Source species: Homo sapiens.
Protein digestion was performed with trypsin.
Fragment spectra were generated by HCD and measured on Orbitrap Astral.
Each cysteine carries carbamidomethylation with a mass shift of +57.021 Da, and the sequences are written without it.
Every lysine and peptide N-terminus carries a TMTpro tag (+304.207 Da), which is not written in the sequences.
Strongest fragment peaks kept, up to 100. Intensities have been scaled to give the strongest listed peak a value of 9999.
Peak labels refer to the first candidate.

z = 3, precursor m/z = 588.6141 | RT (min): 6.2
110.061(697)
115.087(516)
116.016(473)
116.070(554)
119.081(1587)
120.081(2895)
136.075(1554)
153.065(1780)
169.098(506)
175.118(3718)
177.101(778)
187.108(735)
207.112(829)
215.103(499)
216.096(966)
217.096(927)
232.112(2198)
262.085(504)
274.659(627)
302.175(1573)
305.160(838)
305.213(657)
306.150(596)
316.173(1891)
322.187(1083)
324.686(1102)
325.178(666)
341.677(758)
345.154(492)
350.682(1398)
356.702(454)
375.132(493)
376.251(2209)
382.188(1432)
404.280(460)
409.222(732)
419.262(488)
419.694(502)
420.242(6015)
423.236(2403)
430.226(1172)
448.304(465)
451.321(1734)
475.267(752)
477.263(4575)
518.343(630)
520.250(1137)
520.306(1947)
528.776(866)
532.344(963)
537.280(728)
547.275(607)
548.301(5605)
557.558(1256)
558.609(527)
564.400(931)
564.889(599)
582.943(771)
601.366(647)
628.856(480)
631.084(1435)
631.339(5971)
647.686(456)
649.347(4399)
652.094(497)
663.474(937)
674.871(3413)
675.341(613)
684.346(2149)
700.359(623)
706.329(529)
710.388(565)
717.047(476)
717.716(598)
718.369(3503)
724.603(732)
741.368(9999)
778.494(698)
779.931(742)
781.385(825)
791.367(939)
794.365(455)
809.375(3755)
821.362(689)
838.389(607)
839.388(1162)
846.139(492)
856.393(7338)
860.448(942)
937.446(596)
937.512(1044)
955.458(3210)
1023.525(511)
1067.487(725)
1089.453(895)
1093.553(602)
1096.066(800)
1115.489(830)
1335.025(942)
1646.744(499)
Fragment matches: immonium F = 120.081, y1+ = 175.118, internal-VD-CO = 187.108, internal-VD = 215.103, internal-NT = 216.096, internal-TC = 262.085, y2-NH3+ = 305.160, intact tag = 305.213, y2+ = 322.187, internal-CVD = 375.132, y7-H2O++ = 419.694, b1+ = 420.242, y3+ = 423.236, b2+ = 477.263, y4-NH3+ = 520.250, a3+ = 520.306, y4+ = 537.280, b3+ = 548.301, prec-NH3+++ = 582.943, b4-H2O+ = 631.339, b4+ = 649.347, y5+ = 684.346, y6+ = 741.368, a5+ = 781.385, b5-H2O+ = 791.367, b5+ = 809.375, y7-H2O+ = 838.389, y7+ = 856.393, y8-H2O+ = 937.446, y8+ = 955.458, y9+ = 1115.489
Best candidate: N(deam)GATCVDGFNTFR
Conf.: 0.99
Close rivals: none
Molecular formula: C69[13C]7H115N19[15N]2O25S | Calculated monoisotopic mass: 1762.8269 Da | Precursor mass error: -3.7 ppm | Matched intensity: 54% | Bonds covered: 12 of 12 | Protein match: Versican core protein (VCAN, P13611) | Location: 3138-3150 | Stretches of unproven order: none